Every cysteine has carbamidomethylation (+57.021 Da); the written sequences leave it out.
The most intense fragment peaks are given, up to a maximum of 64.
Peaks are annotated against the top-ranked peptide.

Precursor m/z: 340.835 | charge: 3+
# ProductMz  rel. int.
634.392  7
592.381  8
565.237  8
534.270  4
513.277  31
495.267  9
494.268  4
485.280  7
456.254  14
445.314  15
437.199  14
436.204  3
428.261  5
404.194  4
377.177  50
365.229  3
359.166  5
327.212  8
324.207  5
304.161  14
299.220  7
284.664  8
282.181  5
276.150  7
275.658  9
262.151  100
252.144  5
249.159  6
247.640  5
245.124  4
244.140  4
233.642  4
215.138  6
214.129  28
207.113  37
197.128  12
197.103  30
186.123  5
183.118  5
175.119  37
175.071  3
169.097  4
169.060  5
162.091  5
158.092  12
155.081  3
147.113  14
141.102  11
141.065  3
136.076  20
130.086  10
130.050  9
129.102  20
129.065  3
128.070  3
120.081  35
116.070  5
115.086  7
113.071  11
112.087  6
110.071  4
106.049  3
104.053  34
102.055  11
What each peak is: y1 +R = 175.119, y2 +S = 262.151, y3 +D = 377.177, y5 +GM = 565.237, b2 +GR = 214.129, b3 +I = 327.212, b4 +E = 456.254, b5 +G = 513.277, y1-17 = 158.092, y2-18 = 244.140, y2-17 = 245.124, y3-18 = 359.166, b2-17 = 197.103, b5-18 = 495.267, a3 = 299.220, a4 = 428.261, a5 = 485.280, immonium E = 102.055, immonium M = 104.053, immonium R-17 = 112.087
Candidate: GRIEGMDSR
Probability correct: 99%
Elemental formula: C39H69N15O15S
Calculated mass: 1019.4818 Da
Backbone bonds with an ion: 7 of 8
Observed mass: 1019.483 Da
Order taken from the database: G1-R2

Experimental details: Cleaved with trypsin. Instrument used: Q Exactive. Fragment peaks have been charge-reduced to 1+ wherever their charge could be determined.